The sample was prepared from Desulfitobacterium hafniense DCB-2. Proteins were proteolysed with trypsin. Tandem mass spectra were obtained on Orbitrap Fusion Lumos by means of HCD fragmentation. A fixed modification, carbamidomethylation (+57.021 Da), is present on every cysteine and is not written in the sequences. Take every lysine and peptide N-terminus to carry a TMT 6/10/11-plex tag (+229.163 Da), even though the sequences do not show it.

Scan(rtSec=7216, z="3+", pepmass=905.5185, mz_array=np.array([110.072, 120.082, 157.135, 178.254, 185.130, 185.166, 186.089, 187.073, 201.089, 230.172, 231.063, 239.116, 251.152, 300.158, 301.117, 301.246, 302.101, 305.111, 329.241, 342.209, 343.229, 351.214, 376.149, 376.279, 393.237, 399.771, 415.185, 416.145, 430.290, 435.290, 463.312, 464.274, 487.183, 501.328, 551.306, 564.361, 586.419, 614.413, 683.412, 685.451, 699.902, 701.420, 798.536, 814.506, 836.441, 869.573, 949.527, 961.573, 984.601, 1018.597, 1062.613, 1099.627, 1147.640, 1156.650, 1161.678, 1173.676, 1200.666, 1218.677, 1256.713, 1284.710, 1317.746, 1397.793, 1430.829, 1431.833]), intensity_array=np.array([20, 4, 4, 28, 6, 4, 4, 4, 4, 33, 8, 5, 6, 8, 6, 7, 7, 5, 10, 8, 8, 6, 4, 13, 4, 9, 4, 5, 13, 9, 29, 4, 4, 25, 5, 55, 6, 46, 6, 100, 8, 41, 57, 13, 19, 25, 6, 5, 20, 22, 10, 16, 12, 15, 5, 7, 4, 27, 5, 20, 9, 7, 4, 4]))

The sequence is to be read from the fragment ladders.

Since the precursor at m/z 905.5185 has charge 3+, its neutral mass is 2713.534 Da.

y series, C-terminal end first, starting from the mass of water plus a proton (19.018):
y1 376.279: +357.261 = K(+229.16)
y2 463.312: +87.033 = S
y3 564.361: +101.049 = T
y4 701.420: +137.059 = H
y5 814.506: +113.086 = L/I
y6 961.573: +147.067 = F
y7 1018.597: +57.024 = G
y8 1147.640: +129.043 = E
y9 1218.677: +71.037 = A
y10 1317.746: +99.069 = V
y11 1430.829: +113.083 = L/I
Remaining mass between the last y ion and MH+: 1283.71 = residues left unassigned

b ladder from the N-terminus, baseline proton = 1.007:
b1 329.241: +328.234 = V with the terminal +229.16
b2 430.290: +101.049 = T
b3 501.328: +71.038 = A
b4 614.413: +113.085 = L/I
b5 685.451: +71.038 = A
b6 798.536: +113.085 = L/I
b7 869.573: +71.037 = A
b8 984.601: +115.028 = D
b9 1099.627: +115.026 = D
b10 1156.650: +57.023 = G
b11 1284.710: +128.060 = Q
b12 1397.793: +113.083 = L/I

Matched peptide: VTALALADDGQLVAEGFLHTSK. Calculated mass: 2713.506 Da. The ladders do not distinguish L from I.

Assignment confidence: almost certain, 99%
Fragment annotation: y1 376.279 | y2 463.312 | y3 564.361 | y4 701.420 | y4++ 351.214 | y5 814.506 | y6 961.573 | y7 1018.597 | y8 1147.640 | y9 1218.677 | y10 1317.746 | y11 1430.829 | b1 329.241 | b2 430.290 | b3 501.328 | b4 614.413 | b5 685.451 | b6 798.536 | b7 869.573 | b8 984.601 | b9 1099.627 | b10 1156.650 | b11 1284.710 | b12 1397.793 | y4-H2O 683.412 | y4-H2O++ 342.209 | y9-H2O 1200.666 | a1 301.246 | a4 586.419 | a11 1256.713 | internal AL-CO 157.135 | internal AL 185.130 | internal GQ 186.089 | internal AD 187.073 | internal AE 201.089 | internal DD 231.063 | internal HT 239.116 | internal LH 251.152 | internal LAD 300.158 | internal DGQ 301.117 | internal ADD 302.101 | internal LADD 415.185 | internal DDGQ 416.145 | imm H 110.072 | imm F 120.082 | intact tag 230.172 | y11 iso1 1431.833